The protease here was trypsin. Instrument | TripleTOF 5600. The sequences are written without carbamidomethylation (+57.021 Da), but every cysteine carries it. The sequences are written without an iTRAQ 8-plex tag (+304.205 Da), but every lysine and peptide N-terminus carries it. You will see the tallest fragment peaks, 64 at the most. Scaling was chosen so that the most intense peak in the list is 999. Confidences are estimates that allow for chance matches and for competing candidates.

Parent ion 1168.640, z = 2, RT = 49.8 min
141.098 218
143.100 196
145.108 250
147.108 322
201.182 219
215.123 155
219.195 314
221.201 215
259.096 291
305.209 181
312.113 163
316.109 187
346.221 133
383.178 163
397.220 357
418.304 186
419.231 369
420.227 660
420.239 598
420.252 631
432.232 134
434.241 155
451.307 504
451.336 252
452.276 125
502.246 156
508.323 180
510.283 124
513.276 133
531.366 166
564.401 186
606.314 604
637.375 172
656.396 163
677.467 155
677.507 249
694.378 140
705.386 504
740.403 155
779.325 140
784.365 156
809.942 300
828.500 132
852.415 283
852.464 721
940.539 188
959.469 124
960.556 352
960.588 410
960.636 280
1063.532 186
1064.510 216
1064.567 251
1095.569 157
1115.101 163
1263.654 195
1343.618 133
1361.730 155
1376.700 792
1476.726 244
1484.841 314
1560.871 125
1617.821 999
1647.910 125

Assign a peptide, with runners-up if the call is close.
1) N[Deamidated]WVFPDQALPADLIK	99%

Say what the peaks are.
305.209 tag ion
420.239 b1
564.401 y2
606.314 b2
705.386 b3
852.464 b4
960.588 y6
1263.654 b8
1376.700 b9
1484.841 y11

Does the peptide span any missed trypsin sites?
Missed sites: 0.

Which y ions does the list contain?
y2, y6 and y11.

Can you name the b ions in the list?
b1, b2, b3, b4, b8 and b9.

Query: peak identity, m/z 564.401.
The peak at m/z 564.401 is y2: the last 2 residues (IK), charge 1+.